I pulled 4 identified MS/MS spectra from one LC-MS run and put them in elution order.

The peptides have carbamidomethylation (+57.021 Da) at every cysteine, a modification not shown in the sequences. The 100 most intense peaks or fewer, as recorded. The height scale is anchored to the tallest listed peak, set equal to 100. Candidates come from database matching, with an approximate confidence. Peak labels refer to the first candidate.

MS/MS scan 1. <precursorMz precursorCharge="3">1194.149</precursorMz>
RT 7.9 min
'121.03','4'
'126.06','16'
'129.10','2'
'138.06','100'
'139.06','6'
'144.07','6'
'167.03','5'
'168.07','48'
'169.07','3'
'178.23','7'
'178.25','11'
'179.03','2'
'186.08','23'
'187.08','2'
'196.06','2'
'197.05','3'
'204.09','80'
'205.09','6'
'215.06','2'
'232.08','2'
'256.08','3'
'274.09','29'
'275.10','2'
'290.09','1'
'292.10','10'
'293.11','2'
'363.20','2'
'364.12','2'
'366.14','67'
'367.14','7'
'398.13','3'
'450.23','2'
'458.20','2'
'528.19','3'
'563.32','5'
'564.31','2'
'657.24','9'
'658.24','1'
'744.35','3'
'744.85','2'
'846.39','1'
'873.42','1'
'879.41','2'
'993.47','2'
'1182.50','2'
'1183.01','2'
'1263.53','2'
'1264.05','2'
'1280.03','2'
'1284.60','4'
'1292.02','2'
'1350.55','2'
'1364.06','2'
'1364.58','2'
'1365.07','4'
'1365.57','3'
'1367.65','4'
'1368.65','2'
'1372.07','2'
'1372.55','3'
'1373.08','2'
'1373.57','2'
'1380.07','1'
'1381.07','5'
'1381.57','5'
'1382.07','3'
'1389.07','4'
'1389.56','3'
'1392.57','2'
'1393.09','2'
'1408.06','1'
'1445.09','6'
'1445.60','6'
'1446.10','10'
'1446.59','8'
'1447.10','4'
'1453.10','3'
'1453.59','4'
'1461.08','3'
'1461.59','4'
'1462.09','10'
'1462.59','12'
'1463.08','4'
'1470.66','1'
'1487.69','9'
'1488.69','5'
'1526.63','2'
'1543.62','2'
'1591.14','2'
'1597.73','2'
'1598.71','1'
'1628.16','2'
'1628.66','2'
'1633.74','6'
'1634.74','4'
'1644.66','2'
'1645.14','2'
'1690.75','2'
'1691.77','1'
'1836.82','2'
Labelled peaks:
- 363.20: y3
- 450.23: y4
- 563.32: y5
- 879.41: y8
- 993.47: y9
- 138.06: oxonium HexNAc fragment
- 144.07: oxonium HexNAc fragment
- 168.07: oxonium HexNAc-2H2O
- 186.08: oxonium HexNAc-H2O
- 204.09: oxonium HexNAc
- 366.14: oxonium HexHexNAc
- 528.19: oxonium Hex2HexNAc
- 744.35: Y1++
- 1284.60: Y0
- 1487.69: Y1
- 1633.74: Y1+Fuc
- 1690.75: Y2
- 1836.82: Y2+Fuc
- 139.06: oxonium HexNAc fragment M+1
- 169.07: oxonium HexNAc-2H2O M+1
- 187.08: oxonium HexNAc-H2O M+1
- 205.09: oxonium HexNAc M+1
- 367.14: oxonium HexHexNAc M+1
- 744.85: Y1++ M+1
- 1488.69: Y1 M+1
- 1634.74: Y1+Fuc M+1
- 1691.77: Y2 M+1
Leading candidate: YKNNSDISSTR plus an N-glycan near 2296 Da; its composition is open
Confidence: 90%
Runners-up: n/a

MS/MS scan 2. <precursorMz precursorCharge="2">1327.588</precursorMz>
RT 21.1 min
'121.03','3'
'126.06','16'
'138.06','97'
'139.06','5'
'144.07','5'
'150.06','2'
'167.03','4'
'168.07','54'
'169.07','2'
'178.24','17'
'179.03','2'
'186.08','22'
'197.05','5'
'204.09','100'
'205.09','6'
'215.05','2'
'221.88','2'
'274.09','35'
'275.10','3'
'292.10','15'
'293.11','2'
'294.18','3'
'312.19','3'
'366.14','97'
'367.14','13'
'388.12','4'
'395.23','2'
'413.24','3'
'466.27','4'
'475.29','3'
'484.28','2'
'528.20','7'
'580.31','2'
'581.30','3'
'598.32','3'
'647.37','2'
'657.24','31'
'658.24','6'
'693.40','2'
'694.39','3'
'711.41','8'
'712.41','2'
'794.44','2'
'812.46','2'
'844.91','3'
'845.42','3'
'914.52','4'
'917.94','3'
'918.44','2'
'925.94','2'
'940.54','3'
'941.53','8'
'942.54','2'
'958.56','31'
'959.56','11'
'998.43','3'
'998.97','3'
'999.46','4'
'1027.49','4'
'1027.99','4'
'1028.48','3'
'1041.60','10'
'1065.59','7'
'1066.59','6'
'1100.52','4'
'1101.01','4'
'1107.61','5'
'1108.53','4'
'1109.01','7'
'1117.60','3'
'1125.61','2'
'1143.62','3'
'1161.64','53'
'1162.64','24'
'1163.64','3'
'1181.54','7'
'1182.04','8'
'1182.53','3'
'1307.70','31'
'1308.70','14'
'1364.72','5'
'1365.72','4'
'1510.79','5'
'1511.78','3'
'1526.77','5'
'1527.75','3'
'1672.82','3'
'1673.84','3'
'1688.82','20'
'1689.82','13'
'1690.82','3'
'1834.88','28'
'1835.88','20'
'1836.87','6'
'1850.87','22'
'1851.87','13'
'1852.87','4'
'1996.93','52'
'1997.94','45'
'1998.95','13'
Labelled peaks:
- 475.29: y4
- 647.37: y6
- 312.19: b3
- 413.24: b4
- 484.28: b5
- 598.32: b6
- 711.41: b7
- 812.46: b8
- 294.18: b3-H2O
- 395.23: b4-H2O
- 466.27: b5-H2O
- 580.31: b6-H2O
- 581.30: b6-NH3
- 693.40: b7-H2O
- 694.39: b7-NH3
- 794.44: b8-H2O
- 138.06: oxonium HexNAc fragment
- 144.07: oxonium HexNAc fragment
- 168.07: oxonium HexNAc-2H2O
- 186.08: oxonium HexNAc-H2O
- 204.09: oxonium HexNAc
- 274.09: oxonium NeuAc-H2O
- 292.10: oxonium NeuAc
- 366.14: oxonium HexHexNAc
- 528.20: oxonium Hex2HexNAc
- 657.24: oxonium HexHexNAcNeuAc
- 844.91: Y4++
- 925.94: Y5++
- 958.56: Y0
- 1161.64: Y1
- 1307.70: Y1+Fuc
- 1364.72: Y2
- 1510.79: Y2+Fuc
- 1526.77: Y3
- 1688.82: Y4
- 1850.87: Y5
- 139.06: oxonium HexNAc fragment M+1
- 169.07: oxonium HexNAc-2H2O M+1
- 205.09: oxonium HexNAc M+1
- 275.10: oxonium NeuAc-H2O M+1
- 293.11: oxonium NeuAc M+1
- 367.14: oxonium HexHexNAc M+1
- 658.24: oxonium HexHexNAcNeuAc M+1
- 712.41: b7 M+1
- 845.42: Y4++ M+1
- 959.56: Y0 M+1
- 1162.64: Y1 M+1
- 1163.64: Y1 M+2
- 1308.70: Y1+Fuc M+1
- 1365.72: Y2 M+1
- 1689.82: Y4 M+1
- 1690.82: Y4 M+2
- 1851.87: Y5 M+1
- 1852.87: Y5 M+2
Leading candidate: TPLTAN[Glycan:HexNAc3Hex4Fuc1NeuAc1]ITK with an M+1 precursor
Confidence: 90%
Runners-up: n/a
Order taken from the database: T1-L3

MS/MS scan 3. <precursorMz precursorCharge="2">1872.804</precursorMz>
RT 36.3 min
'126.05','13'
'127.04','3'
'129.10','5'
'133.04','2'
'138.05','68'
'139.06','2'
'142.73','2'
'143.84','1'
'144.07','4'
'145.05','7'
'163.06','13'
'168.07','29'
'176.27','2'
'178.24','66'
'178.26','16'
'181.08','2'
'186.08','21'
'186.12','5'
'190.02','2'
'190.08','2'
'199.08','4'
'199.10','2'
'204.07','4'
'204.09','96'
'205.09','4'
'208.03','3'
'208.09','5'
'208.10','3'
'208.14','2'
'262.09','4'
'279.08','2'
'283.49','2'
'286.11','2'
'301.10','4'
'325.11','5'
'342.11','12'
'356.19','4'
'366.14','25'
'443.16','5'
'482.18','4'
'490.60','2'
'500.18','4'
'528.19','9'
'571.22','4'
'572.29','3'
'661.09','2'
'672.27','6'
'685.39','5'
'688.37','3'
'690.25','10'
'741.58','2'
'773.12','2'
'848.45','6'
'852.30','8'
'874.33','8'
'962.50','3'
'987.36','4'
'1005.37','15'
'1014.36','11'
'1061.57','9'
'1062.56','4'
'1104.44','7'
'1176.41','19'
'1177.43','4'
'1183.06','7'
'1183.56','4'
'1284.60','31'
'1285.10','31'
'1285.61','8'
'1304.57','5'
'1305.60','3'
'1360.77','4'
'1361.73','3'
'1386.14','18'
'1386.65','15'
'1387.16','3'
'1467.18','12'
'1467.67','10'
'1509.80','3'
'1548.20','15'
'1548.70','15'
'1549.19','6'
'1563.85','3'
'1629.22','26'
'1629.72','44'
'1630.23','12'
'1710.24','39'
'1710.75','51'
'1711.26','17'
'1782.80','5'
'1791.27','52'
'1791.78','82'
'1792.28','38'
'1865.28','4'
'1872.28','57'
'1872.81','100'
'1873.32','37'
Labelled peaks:
- 342.11: y2
- 443.16: y3
- 500.18: y4
- 571.22: y5
- 672.27: y6
- 874.33: y8
- 1005.37: y9
- 1104.44: y10
- 1304.57: y12
- 685.39: b7
- 848.45: b8
- 962.50: b9
- 1061.57: b10
- 1360.77: b13
- 482.18: y4-H2O
- 987.36: y9-H2O
- 356.19: b4-H2O
- 138.05: oxonium HexNAc fragment
- 144.07: oxonium HexNAc fragment
- 168.07: oxonium HexNAc-2H2O
- 186.08: oxonium HexNAc-H2O
- 204.09: oxonium HexNAc
- 366.14: oxonium HexHexNAc
- 528.19: oxonium Hex2HexNAc
- 1183.06: Y0++
- 1284.60: Y1++
- 1386.14: Y2++
- 1467.18: Y3++
- 1548.20: Y4++
- 1629.22: Y5++
- 186.12: int. GK
- 262.09: int. TC
- 688.37: int. PTLYNV
- 133.04: immonium C(cam)
- 139.06: oxonium HexNAc fragment M+1
- 205.09: oxonium HexNAc M+1
- 1062.56: b10 M+1
- 1183.56: Y0++ M+1
- 1285.10: Y1++ M+1
- 1285.61: Y1++ M+2
- 1386.65: Y2++ M+1
- 1387.16: Y2++ M+2
- 1467.67: Y3++ M+1
- 1548.70: Y4++ M+1
- 1629.72: Y5++ M+1
- 1630.23: Y5++ M+2
Leading candidate: STGKPTLYN[Glycan:HexNAc2Hex6]VSLVMSDTAGTCY with an M+1 precursor
Confidence: 90%
Runners-up: n/a
Organism: Homo sapiens
Order taken from the database: S1-L7, S11-L12, S15-D16, C21-Y22

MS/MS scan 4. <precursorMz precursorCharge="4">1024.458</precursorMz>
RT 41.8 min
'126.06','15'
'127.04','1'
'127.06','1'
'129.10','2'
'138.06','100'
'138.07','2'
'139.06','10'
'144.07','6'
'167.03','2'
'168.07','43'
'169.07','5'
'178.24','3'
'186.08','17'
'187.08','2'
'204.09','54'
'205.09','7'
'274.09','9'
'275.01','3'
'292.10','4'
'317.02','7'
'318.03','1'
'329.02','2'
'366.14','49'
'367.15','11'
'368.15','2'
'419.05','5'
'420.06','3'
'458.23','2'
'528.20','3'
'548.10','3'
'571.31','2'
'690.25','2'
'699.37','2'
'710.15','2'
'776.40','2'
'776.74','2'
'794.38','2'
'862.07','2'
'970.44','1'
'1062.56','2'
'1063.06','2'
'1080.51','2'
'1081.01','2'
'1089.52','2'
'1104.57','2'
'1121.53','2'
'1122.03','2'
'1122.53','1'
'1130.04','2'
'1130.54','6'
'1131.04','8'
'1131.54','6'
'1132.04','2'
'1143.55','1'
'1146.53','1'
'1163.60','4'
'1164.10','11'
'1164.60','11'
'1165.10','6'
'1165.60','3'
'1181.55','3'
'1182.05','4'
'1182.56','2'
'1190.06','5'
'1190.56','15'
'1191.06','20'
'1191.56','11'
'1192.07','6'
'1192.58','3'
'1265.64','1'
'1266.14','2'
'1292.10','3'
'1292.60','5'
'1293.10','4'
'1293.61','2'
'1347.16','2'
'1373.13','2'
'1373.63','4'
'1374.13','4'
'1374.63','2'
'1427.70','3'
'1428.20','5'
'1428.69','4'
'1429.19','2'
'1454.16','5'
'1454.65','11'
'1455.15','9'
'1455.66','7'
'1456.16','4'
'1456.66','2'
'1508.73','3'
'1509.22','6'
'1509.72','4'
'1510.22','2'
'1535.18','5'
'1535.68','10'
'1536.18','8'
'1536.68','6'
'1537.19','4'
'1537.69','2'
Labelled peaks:
- 458.23: b4
- 571.31: b5
- 699.37: b6
- 1143.55: b10
- 129.10: y1-H2O
- 138.06: oxonium HexNAc fragment
- 144.07: oxonium HexNAc fragment
- 168.07: oxonium HexNAc-2H2O
- 186.08: oxonium HexNAc-H2O
- 204.09: oxonium HexNAc
- 366.14: oxonium HexHexNAc
- 528.20: oxonium Hex2HexNAc
- 1163.60: Y1++
- 139.06: oxonium HexNAc fragment M+1
- 169.07: oxonium HexNAc-2H2O M+1
- 187.08: oxonium HexNAc-H2O M+1
- 205.09: oxonium HexNAc M+1
- 367.15: oxonium HexHexNAc M+1
- 368.15: oxonium HexHexNAc M+2
Leading candidate: VDKDLQSLEDILHQVENK carrying about 1972 Da of N-glycan of unsettled composition
Confidence: 90%
Runners-up: n/a

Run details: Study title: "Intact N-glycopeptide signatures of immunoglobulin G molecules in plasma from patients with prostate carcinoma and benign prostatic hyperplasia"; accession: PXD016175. organism=Homo sapiens. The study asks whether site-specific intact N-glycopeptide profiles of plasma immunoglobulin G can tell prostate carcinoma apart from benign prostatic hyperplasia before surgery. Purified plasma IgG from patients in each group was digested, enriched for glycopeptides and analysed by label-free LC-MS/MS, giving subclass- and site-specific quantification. Sample conditions: material: blood plasma, purified IgG; clinical group: benign prostatic hyperplasia; extract: HILIC N-glycopeptide enrichment. The proteins had been digested by trypsin. Run on Orbitrap Fusion Lumos, fragmented with HCD.